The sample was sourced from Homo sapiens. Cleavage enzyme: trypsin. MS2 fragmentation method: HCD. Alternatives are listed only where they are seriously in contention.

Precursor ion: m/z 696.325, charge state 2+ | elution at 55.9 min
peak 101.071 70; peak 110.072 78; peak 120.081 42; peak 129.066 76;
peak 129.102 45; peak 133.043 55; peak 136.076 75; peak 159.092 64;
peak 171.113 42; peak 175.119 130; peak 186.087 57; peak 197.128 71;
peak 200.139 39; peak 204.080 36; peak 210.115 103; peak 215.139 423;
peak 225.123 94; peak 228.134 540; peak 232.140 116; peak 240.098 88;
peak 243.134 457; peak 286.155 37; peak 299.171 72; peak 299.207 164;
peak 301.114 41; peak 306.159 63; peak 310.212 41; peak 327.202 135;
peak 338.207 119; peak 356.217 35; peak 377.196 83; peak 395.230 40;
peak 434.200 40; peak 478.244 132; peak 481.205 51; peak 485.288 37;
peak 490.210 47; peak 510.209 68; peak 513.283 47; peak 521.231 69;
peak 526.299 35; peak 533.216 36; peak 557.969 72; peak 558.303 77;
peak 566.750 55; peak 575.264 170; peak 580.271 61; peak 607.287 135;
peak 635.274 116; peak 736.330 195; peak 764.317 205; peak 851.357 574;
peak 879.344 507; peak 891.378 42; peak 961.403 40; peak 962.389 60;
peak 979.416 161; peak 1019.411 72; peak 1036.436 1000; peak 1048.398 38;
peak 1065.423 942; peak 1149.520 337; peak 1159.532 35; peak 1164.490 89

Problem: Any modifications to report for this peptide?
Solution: None to report.

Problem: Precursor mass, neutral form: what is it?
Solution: 1390.635 Da, obtained as 2 × (m/z − 1.00728).

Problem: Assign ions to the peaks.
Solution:
Q immonium: 101.071
int(LG): 171.113
y1: 175.119
int(GQ): 186.087
a2: 215.139
b2-H2O: 225.123
b2: 243.134
int(LGQ): 299.171
int(GQD): 301.114
y2: 306.159
b3-H2O: 338.207
b3: 356.217
y3: 377.196
b4-H2O: 395.230
y4: 478.244
y8-H2O++: 481.205
y8++: 490.210
y9-NH3++: 510.209
y10-NH3++: 566.750
y10++: 575.264
y5: 607.287
y6: 736.330
y7: 851.357
y8-H2O: 961.403
y8-NH3: 962.389
y8: 979.416
y9-NH3: 1019.411
y9: 1036.436
y10: 1149.520

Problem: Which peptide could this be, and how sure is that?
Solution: ELLGQDEETAMR
Confidence: very high, 99%
Other possibilities: none in contention

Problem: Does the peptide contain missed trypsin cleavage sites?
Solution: No missed sites.